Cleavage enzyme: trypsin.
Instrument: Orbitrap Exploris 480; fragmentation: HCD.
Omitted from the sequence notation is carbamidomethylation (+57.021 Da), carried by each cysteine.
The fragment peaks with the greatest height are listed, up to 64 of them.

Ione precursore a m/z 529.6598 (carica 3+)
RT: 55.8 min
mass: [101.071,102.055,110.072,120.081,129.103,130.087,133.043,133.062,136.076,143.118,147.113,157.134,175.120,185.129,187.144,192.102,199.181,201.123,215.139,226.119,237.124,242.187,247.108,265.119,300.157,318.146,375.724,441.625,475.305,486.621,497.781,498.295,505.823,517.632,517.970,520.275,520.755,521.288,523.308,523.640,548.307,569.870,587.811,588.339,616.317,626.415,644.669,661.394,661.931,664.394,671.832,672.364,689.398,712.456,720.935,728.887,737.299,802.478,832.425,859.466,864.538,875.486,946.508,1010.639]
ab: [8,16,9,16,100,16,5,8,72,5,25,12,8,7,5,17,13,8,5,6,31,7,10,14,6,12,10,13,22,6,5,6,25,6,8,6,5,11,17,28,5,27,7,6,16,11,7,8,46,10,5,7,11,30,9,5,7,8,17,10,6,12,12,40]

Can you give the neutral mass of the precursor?
Computed: 1585.958 Da. Method: (m/z − 1.00728) × 3.

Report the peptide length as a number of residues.
Length: 14 residues.

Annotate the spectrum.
{"147.113": "y1", "187.144": "y3++", "1010.639": "y9", "505.823": "y9++", "569.870": "y10++", "626.415": "y11++", "661.931": "y12++", "441.625": "y12+++", "712.456": "y13++", "475.305": "y13+++", "265.119": "b2", "664.394": "b12++", "720.935": "b13++", "129.103": "y1-H2O", "130.087": "y1-NH3", "242.187": "y2-H2O", "247.108": "b2-H2O", "318.146": "b3-H2O", "237.124": "a2", "157.134": "internal AI-CO", "185.129": "internal AI", "136.076": "imm(Y)"}

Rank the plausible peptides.
YTAIKPLGDRVLIK (confidence 0.99)